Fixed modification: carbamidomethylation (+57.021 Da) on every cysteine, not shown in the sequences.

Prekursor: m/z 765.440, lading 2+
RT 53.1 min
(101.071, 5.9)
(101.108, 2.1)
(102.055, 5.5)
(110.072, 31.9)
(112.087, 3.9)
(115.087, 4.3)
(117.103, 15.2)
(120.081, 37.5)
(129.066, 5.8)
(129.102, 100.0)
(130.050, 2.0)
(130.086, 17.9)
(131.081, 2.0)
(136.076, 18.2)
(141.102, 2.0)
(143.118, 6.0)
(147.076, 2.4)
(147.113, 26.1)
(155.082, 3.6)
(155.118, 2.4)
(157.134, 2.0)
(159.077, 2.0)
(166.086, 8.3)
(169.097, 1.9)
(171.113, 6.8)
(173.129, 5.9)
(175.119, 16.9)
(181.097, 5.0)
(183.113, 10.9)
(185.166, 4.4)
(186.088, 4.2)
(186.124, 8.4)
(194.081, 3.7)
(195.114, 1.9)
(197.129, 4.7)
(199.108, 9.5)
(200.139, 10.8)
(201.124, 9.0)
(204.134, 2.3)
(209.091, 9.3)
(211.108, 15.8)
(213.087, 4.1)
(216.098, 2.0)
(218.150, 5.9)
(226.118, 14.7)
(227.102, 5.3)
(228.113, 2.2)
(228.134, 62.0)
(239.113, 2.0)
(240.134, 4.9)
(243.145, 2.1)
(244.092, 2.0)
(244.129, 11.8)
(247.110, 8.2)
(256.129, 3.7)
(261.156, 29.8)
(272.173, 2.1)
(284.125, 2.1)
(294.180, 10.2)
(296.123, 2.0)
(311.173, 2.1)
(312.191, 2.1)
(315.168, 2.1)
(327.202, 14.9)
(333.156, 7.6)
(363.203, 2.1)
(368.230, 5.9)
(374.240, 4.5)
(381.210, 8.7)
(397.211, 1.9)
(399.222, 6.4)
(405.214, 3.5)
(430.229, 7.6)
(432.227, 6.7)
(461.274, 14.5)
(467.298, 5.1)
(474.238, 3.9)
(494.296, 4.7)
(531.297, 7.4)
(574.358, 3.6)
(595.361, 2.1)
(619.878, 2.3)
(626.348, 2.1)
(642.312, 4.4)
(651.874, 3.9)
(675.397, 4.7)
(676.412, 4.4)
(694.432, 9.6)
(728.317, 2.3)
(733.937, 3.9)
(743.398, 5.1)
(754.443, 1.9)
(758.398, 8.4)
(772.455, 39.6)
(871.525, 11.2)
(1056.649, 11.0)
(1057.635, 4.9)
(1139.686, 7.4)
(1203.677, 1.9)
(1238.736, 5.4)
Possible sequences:
1. VQVM(+15.99)GKVPTISINK (very strong)
PTMs: oxidation on M4
Formula: C67H120N18O20S
Calculated monoisotopic mass: 1528.8647 Da
Backbone bonds with an ion: 11 of 13
Measured neutral mass: 1528.865 Da
Fragment annotation: 101.07 [imm Q], 101.11 [imm K], 129.10 [y1-H2O], 130.09 [y1-NH3], 147.11 [y1], 200.14 [a2], 211.11 [b2-NH3], 228.13 [b2], 243.15 [y2-H2O], 244.13 [y2-NH3], 261.16 [y2], 294.18 [internal PTI-H2O], 312.19 [internal PTI], 315.17 [internal SIN], 327.20 [b3], 374.24 [y3], 399.22 [internal PTIS], 432.23 [internal VM(+15.99)GK], 461.27 [y4], 474.24 [b4], 574.36 [y5], 619.88 [y12-CH4SO++], 626.35 [internal PTISIN], 651.87 [y12++], 675.40 [y6], 754.44 [y7-H2O], 772.46 [y7], 871.53 [y8], 1056.65 [y10], 1203.68 [y11]

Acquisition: Organism of origin: Homo sapiens. Sample details: material: primary fibroblasts; treatment: interleukin 1-beta; extract: cytoplasmic fraction; method: Q Exactive, data-dependent, label-free. The protease here was trypsin. MS2 fragmentation method: HCD.